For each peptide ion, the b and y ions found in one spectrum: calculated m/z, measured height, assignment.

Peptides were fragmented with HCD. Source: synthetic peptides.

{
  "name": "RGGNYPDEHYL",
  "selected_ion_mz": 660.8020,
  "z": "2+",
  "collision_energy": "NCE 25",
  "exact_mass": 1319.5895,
  "ms2": [[513.723, 1000, "b9^2"], [595.255, 487, "b10^2"], [889.380, 433, "b8"], [760.337, 364, "b7"], [1026.439, 226, "b9"], [295.165, 174, "y2"], [561.267, 173, "y4"], [554.241, 166, "y9^2"], [548.258, 120, "b5"], [432.224, 68, "y3"], [773.346, 37, "y6"], [385.194, 28, "b4"]]
}

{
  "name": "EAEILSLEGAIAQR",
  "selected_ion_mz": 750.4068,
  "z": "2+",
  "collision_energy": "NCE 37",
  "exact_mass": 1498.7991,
  "ms2": [[944.516, 1000, "y9"], [330.130, 955, "b3"], [615.357, 715, "y6"], [1057.600, 629, "y10"], [201.087, 519, "b2"], [744.400, 497, "y7"], [857.484, 319, "y8"], [175.119, 286, "y1"], [374.215, 252, "y3"], [443.214, 163, "b4"], [487.299, 136, "y4"], [1170.684, 120, "y11"], [558.336, 92, "y5"], [303.178, 90, "y2"], [1299.727, 28, "y12"], [643.330, 20, "b6"], [556.298, 16, "b5"], [756.414, 5, "b7"]]
}

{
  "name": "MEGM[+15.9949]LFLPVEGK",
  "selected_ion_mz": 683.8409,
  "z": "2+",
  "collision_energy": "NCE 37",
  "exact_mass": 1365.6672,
  "ms2": [[529.298, 1000, "y5"], [318.112, 318, "b3"], [333.177, 296, "y3"], [204.134, 244, "y2"], [642.382, 236, "y6"], [261.090, 185, "b2"], [789.451, 149, "y7"], [902.535, 90, "y8"], [465.147, 78, "b4"], [432.245, 74, "y4"], [147.113, 67, "y1"], [1106.591, 15, "y10"], [725.300, 12, "b6"], [838.384, 4, "b7"], [1049.570, 3, "y9"]]
}

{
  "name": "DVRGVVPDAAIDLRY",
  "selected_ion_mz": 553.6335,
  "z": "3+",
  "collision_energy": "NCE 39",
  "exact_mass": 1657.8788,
  "ms2": [[451.266, 1000, "y3"], [626.362, 571, "b6"], [566.293, 485, "y4"], [527.294, 377, "b5"], [838.442, 363, "b8"], [679.377, 223, "y5"], [750.414, 147, "y6"], [821.452, 132, "y7"], [936.479, 101, "y8"], [909.479, 93, "b9"], [980.516, 79, "b10"], [371.204, 66, "b3"], [338.182, 60, "y2"], [428.225, 51, "b4"], [723.415, 50, "b7"], [1033.531, 39, "y9"], [455.243, 33, "b9^2"], [182.081, 19, "y1"], [362.211, 15, "b7^2"], [340.192, 13, "y5^2"], [215.103, 13, "b2"], [419.725, 10, "b8^2"], [264.150, 7, "b5^2"], [313.685, 6, "b6^2"], [490.762, 5, "b10^2"], [1208.627, 2, "b12"], [661.359, 2, "b13^2"]]
}

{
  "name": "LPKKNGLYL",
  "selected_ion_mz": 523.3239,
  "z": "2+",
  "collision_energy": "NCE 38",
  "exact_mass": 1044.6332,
  "ms2": [[638.398, 1000, "b6"], [466.782, 848, "y8^2"], [295.165, 770, "y2"], [132.102, 627, "y1"], [835.504, 536, "y7"], [932.556, 456, "y8"], [319.703, 432, "b6^2"], [707.409, 430, "y6"], [751.482, 241, "b7"], [211.144, 151, "b2"], [457.777, 88, "b8^2"], [914.546, 88, "b8"]]
}

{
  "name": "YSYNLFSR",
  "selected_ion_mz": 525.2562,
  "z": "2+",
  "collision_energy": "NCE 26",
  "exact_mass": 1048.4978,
  "ms2": [[799.410, 1000, "y6"], [886.442, 735, "y7"], [636.346, 590, "y5"], [409.219, 441, "y3"], [251.103, 417, "b2"], [522.303, 300, "y4"], [262.151, 141, "y2"], [400.208, 108, "y6^2"], [528.209, 44, "b4"], [175.119, 41, "y1"], [641.293, 36, "b5"], [414.166, 18, "b3"], [443.725, 14, "y7^2"], [318.677, 3, "y5^2"], [788.361, 3, "b6"], [261.655, 1, "y4^2"]]
}

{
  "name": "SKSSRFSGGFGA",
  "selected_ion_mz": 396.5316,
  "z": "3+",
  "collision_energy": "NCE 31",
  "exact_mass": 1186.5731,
  "ms2": [[894.443, 1000, "b9"], [147.076, 972, "y2"], [447.725, 438, "b9^2"], [798.389, 429, "y8"], [216.134, 153, "b2"], [521.259, 90, "b10^2"], [419.214, 70, "b8^2"], [549.770, 51, "b11^2"], [837.421, 47, "b8"]]
}

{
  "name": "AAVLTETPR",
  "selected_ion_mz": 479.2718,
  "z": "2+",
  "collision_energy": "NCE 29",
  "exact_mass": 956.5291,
  "ms2": [[603.310, 1000, "y5"], [716.394, 764, "y6"], [242.150, 487, "b3"], [502.262, 227, "y4"], [143.081, 199, "b2"], [815.462, 171, "y7"], [373.219, 129, "y3"], [272.172, 54, "y2"], [355.234, 38, "b4"], [358.701, 34, "y6^2"], [175.119, 20, "y1"], [302.158, 17, "y5^2"], [408.235, 17, "y7^2"], [886.499, 14, "y8"], [456.282, 14, "b5"], [443.753, 1, "y8^2"], [686.372, 1, "b7"]]
}

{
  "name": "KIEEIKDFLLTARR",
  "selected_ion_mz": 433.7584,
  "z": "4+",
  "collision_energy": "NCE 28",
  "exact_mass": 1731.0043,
  "ms2": [[496.288, 1000, "y8^2"], [411.587, 646, "y10^3"], [535.310, 646, "y13^3"], [438.774, 357, "y7^2"], [497.616, 287, "y12^3"], [560.335, 273, "y9^2"], [500.271, 127, "b4"], [373.893, 105, "y9^3"], [681.399, 96, "y11^2"], [365.240, 95, "y6^2"], [745.920, 68, "y12^2"], [613.356, 60, "b5"], [616.877, 52, "y10^2"], [175.119, 48, "y1"], [454.602, 45, "y11^3"], [428.742, 38, "b7^2"], [308.698, 37, "y5^2"], [242.186, 31, "b2"], [503.305, 25, "y4"], [371.229, 24, "b3"], [519.971, 14, "b13^3"], [402.257, 13, "y3"], [502.277, 13, "b8^2"], [252.156, 12, "y4^2"], [558.819, 8, "b9^2"], [616.389, 6, "y5"], [741.451, 5, "b6"], [201.632, 5, "y3^2"], [292.852, 4, "y7^3"]]
}

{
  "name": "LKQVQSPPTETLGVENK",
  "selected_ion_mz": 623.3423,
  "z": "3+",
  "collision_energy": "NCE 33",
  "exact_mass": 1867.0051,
  "ms2": [[546.288, 1000, "y5"], [592.812, 634, "y11^2"], [261.156, 422, "y2"], [760.420, 373, "y7"], [1087.563, 338, "y10"], [684.404, 333, "b6"], [659.372, 304, "y6"], [390.198, 213, "y3"], [242.186, 206, "b2"], [889.463, 205, "y8"], [370.245, 188, "b3"], [990.510, 164, "y9"], [489.267, 134, "y4"], [597.372, 127, "b5"], [544.285, 117, "y10^2"], [469.313, 112, "b4"], [147.113, 95, "y1"], [1184.616, 72, "y11"], [391.232, 65, "b7^2"], [781.457, 49, "b7"], [979.557, 43, "b9"], [330.190, 39, "y6^2"], [605.327, 37, "b11^2"], [1108.600, 35, "b10"], [1209.647, 32, "b11"], [342.706, 29, "b6^2"], [1271.648, 11, "y12"], [877.968, 10, "y16^2"], [636.328, 10, "y12^2"], [245.137, 9, "y4^2"], [299.190, 8, "b5^2"], [439.758, 6, "b8^2"], [131.081, 4, "y2^2"]]
}